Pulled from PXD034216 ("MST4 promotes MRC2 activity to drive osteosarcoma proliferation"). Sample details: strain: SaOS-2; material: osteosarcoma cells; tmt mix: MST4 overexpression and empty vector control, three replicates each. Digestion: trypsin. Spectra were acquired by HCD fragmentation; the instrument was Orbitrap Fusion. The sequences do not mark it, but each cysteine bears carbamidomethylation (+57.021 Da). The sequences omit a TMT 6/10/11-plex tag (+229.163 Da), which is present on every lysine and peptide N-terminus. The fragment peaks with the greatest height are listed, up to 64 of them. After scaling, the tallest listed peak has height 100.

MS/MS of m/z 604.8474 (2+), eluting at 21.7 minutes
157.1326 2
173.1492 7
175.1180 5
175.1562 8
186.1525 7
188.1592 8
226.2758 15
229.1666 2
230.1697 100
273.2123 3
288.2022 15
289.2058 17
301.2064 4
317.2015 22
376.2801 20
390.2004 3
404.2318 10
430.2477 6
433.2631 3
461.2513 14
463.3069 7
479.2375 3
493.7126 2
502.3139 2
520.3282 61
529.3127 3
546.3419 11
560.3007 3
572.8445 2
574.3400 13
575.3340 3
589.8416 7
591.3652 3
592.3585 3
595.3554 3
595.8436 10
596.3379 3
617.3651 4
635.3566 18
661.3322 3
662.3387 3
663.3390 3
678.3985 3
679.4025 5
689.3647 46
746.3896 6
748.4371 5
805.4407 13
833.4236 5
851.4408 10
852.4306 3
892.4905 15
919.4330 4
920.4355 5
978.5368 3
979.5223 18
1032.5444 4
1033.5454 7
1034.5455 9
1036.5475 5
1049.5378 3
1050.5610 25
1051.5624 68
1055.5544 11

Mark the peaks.
- y_1, 376.2801
- y_2, 463.3069
- y_3, 520.3282
- y_4, 635.3566
- y_5, 748.4371
- y_7, 892.4905
- b_1, 317.2015
- b_2, 404.2318
- b_3, 461.2513
- b_4, 574.3400
- b_5, 689.3647
- b_6, 746.3896
- b_7, 833.4236
- y_3-H2O, 502.3139
- a_1, 289.2058
- a_3, 433.2631
- a_4, 546.3419
- precursor-H2O^2+, 595.8436
- precursor-NH3^2+, 596.3379
- intact tag, 230.1697

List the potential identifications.
SSGIDGSK, 99%

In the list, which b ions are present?
b1, b2, b3, b4, b5, b6 and b7.

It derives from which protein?
Kinesin-like protein KIF14 (KIF14, Q15058), residues 1610 to 1617.

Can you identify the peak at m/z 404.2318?
m/z 404.2318 is assigned as b_2, that is, the first 2 residues (SS), charge 1+.